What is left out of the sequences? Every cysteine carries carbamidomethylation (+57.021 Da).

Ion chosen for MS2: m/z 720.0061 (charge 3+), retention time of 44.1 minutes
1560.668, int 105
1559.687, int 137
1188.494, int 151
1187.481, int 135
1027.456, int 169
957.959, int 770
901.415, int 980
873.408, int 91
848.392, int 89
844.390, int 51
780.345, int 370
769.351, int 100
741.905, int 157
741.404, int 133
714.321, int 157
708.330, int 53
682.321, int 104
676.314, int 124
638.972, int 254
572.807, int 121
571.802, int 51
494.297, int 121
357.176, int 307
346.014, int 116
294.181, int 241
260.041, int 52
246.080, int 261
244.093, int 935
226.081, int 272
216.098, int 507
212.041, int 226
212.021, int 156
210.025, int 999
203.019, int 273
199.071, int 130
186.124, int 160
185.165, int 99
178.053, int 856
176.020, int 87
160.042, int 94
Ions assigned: 294.181 y2 +FK, 494.297 y4 +SI, 769.351 y6 +CD, 1187.481 y9 +CEE, 1559.687 y12 +PFK, 780.345 y12²⁺, 844.390 y13²⁺ +K, 901.415 y15²⁺ +GG, 957.959 y16²⁺ +I, 638.972 y16³⁺, 244.093 b2 +NE, 357.176 b3 +I, 226.081 b2-H2O, 216.098 a2, 714.321 p-NH3³⁺, 186.124 internal GK, 1188.494 y9 isotope
Top hit: NEIGGKPFKCEECDSIFK, probability 0.99
Precursor mass error: +4.3 ppm
Intensity explained: 55%
Bonds covered: 8 of 17
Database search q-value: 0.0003
Taxon: Homo sapiens
Neutral mass: 2156.996 Da

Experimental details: Source species: Homo sapiens. Experimental condition: strain: HEK293T; material: cells; genotype: FLAG-KAP1 overexpression. Proteins were cut into peptides with trypsin. Fragmentation by HCD; spectra measured on Q Exactive.